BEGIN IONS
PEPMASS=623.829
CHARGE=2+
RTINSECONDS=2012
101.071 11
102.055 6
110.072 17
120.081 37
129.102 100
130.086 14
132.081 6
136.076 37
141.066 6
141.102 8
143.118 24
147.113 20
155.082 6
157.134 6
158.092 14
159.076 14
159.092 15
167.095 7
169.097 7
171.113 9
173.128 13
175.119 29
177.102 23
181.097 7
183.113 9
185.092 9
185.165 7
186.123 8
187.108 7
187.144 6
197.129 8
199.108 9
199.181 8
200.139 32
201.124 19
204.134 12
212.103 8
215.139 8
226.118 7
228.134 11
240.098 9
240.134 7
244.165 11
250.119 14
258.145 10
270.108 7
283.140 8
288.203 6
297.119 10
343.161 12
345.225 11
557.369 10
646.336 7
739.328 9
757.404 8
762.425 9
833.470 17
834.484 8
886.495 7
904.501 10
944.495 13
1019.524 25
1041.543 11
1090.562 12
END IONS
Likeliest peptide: [Carbamidomethyl]-VADAANAAAFIR
Confidence: 85%
Modifications: carbamidomethylation on the N-terminus | Elemental formula: C54H87N17O17 | Share of listed intensity explained: 37%
Peak labels: 175.119 (y1), 288.203 (y2), 762.425 (y7), 833.470 (y8), 904.501 (y9), 1019.524 (y10), 1090.562 (y11), 228.134 (b2), 343.161 (b3), 158.092 (y1-NH3), 129.102 (a1), 200.139 (a2), 120.081 (immonium F)

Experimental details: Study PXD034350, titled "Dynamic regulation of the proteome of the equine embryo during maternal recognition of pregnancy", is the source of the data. This one is from Equus caballus. Recorded for this sample: material: embryo (conceptus). Digested with trypsin. The peptide ions were fragmented by HCD; the mass spectrometer was Q Exactive HF.